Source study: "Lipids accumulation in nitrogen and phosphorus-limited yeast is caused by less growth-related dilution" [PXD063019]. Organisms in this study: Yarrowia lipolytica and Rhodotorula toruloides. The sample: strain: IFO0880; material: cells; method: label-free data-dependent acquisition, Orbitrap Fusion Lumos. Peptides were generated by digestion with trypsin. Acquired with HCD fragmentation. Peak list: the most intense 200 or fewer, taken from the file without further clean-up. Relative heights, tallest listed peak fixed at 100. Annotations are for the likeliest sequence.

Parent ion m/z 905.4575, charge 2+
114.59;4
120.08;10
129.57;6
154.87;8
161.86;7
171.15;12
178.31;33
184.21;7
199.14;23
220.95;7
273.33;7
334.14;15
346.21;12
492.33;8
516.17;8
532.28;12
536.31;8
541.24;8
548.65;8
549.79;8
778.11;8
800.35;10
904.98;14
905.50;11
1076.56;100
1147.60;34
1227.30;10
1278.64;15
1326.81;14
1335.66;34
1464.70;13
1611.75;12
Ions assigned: y4 (536.31) | y9 (1076.56) | y10 +A (1147.60) | y11 +M (1278.64) | y12 +G (1335.66) | y13 +E (1464.70) | b2 +VV (199.14) | b3 +F (346.21) | b5 +EG (532.28) | a2 (171.15) | internal FEG (334.14) | F immonium (120.08)
Top candidate: VVFEGMAPNDTLFIEK
How sure: 90%
Other possibilities: n/a
Modified residues: none | Monoisotopic mass: 1808.9019 Da | Error: -0.8 ppm | Bond coverage: 7 of 15 | Neutral mass: 1808.900 Da